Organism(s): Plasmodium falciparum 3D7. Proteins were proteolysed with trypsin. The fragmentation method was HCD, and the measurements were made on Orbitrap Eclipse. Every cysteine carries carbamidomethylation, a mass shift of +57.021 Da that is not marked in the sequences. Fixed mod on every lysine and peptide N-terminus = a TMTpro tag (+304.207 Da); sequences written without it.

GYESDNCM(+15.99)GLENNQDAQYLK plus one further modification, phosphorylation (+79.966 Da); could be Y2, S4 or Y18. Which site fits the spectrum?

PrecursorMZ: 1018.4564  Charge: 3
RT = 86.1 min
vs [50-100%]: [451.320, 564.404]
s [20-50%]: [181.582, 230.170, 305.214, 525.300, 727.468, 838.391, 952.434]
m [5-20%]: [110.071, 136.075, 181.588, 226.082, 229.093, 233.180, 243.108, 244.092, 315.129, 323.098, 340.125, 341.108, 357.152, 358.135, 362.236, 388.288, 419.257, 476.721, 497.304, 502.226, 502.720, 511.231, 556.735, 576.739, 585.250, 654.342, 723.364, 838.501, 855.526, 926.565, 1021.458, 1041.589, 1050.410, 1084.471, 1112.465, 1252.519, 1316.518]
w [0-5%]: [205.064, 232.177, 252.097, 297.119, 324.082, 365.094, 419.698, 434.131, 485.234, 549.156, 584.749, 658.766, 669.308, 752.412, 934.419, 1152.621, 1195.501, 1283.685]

S4 fits b2 at 525.300 and b3 at 654.342; the alternative, Y2, fails to. A fit to y3 at 727.468, y4 at 855.526 and y5 at 926.565 is obtained with S4 and not with Y18. It sits on S4: GYES(+79.97)DNCM(+15.99)GLENNQDAQYLK.

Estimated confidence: 0.99
Identified fragments: {"immonium Y": 136.075, "int(M(+15.99)G)": 205.064, "int(EN-H2O)": 226.082, "int(NN)": 229.093, "int(NQ)": 243.108, "int(EN)": 244.092, "tag ion": 305.214, "int(QDA)": 315.129, "int(ENN-H2O)": 340.125, "int(NNQ)": 357.152, "int(ENN)": 358.135, "b1": 362.236, "int(CM(+15.99)G)": 365.094, "y1": 451.320, "a2": 497.304, "b2": 525.300, "y2": 564.404, "b3": 654.342, "b4-H3PO4": 723.364, "y3": 727.468, "b5-H3PO4": 838.391, "y4-NH3": 838.501, "y4": 855.526, "y5": 926.565, "b6-H3PO4": 952.434, "y6": 1041.589, "b6": 1050.410, "b7-H3PO4": 1112.465, "y7-NH3": 1152.621, "y8": 1283.685, "b9-H3PO4": 1316.518}